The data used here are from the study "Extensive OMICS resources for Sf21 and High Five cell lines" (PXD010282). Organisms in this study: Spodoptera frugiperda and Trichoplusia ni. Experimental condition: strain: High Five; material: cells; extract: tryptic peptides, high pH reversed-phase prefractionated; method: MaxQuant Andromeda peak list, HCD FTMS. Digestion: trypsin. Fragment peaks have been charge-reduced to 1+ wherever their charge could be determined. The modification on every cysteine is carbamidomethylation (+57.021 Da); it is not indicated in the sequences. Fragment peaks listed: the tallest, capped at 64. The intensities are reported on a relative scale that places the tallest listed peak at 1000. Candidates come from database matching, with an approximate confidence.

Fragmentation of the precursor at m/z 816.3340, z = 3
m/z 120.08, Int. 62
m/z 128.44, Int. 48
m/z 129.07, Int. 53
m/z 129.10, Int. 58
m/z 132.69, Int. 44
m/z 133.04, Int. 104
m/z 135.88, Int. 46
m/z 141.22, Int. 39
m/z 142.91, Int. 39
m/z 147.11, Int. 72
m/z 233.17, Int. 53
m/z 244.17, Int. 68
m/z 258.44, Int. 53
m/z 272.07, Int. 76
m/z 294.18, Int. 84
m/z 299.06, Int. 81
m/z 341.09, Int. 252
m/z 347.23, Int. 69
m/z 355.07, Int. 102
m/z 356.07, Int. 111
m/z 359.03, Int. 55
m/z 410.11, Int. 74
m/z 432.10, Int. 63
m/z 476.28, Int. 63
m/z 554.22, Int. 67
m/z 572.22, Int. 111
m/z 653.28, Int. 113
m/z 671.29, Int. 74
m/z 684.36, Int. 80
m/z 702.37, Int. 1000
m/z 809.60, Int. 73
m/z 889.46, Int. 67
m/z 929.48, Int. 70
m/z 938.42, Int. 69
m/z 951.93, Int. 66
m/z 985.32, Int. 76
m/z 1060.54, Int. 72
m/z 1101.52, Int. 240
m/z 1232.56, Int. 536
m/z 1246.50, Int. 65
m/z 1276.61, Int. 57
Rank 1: [Gln->pyro-Glu]-QCCNSTGGHMVMGDSFNSSLFK (prob. 0.90)
Monoisotopic mass: 2445.9810 Da
Mass error: -0.3 ppm
Matched intensity: 31%
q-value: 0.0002
Precursor neutral mass: 2445.980 Da
Order taken from the database: Q1-C2, N4-H9, M10-V11, G13-D14, S15-L20
Explained peaks: 1232.56 [y11], 1101.52 [y10], 133.04 [immonium C(cam)], 294.18 [y2], 272.07 [b2], 985.32 [b9], 147.11 [y1], 929.48 [y8], 432.10 [b3], 120.08 [immonium F], 129.10 [y1-H2O]